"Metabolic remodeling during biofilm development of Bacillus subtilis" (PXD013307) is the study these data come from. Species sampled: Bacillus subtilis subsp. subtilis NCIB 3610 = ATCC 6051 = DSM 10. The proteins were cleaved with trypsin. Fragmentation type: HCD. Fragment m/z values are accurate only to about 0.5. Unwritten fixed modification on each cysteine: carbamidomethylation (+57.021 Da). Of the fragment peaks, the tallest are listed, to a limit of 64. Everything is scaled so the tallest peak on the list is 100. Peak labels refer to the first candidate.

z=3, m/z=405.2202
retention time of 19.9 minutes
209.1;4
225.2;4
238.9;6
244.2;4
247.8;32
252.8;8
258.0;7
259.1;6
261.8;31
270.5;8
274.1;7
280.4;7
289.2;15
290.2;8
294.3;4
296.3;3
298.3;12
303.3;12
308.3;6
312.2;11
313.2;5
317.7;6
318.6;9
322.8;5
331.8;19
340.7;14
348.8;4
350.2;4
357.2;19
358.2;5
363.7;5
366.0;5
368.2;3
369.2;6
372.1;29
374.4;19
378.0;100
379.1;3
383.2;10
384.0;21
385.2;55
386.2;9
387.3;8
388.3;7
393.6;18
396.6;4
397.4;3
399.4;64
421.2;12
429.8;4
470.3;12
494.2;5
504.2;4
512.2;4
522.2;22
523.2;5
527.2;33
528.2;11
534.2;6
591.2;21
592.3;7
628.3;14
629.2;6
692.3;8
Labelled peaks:
274.1,y2 +VR
421.2,y3 +M(ox)
534.2,y4 +I
591.2,y5 +G
692.3,y6 +T
385.2,b3 +RID
522.2,b4 +H
261.8,b4 2+
312.2,b5 2+ +T
340.7,b6 2+ +G
303.3,b5-H2O 2+
331.8,b6-H2O 2+
357.2,a3
399.4,precursor-H2O 3+
386.2,b3 isotope
523.2,b4 isotope
592.3,y5 isotope
Top candidate: RIDHTGIM(ox)VR [0.98]
PTMs: oxidation on M8; Precursor error: -0.8 ppm; Matched intensity: 39%; Cleavages seen: 6 of 9; From protein: Uncharacterized protein YwbC (ywbC, P39586); Taxon: Bacillus subtilis; Order taken from the database: R1-D3, V9-R10